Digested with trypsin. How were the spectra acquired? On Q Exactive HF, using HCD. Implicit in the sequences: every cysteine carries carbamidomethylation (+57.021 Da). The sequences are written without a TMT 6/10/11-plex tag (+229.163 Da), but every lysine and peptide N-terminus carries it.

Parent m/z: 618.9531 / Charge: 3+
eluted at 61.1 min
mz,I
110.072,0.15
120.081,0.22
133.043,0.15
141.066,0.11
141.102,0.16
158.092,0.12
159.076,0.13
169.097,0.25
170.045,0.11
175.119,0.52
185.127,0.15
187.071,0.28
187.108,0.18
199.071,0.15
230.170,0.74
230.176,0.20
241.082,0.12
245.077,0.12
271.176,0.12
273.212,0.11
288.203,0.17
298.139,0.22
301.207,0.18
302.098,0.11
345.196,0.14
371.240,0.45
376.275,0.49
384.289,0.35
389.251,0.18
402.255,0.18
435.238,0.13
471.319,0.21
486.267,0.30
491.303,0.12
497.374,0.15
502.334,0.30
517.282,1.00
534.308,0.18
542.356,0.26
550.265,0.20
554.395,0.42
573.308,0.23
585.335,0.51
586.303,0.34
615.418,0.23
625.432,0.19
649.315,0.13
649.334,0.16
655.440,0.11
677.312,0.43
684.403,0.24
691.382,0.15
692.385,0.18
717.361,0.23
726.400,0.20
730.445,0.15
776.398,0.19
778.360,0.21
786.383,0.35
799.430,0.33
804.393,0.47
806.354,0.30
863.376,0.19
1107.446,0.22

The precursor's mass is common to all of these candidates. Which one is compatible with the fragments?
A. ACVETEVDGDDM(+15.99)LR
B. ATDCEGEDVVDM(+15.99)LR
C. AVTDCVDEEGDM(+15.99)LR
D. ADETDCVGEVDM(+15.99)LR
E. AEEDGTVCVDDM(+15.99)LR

B (ATDCEGEDVVDM(+15.99)LR).

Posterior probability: 0.99
Fragment matches:
133.04	imm. C(cam)
158.09	y1-NH3
175.12	y1
230.17	cleaved tag
271.18	y2-NH3
273.21	a1
288.20	y2
301.21	b1
302.10	GED internal
371.24	y3-CH4SO
402.26	b2
435.24	y3
486.27	y4-CH4SO
517.28	b3
550.27	y4
585.34	y5-CH4SO
649.32	a4
649.33	y5
677.31	b4
684.40	y6-CH4SO
778.36	a5
799.43	y7-CH4SO
806.35	b5
863.38	b6
1107.45	b8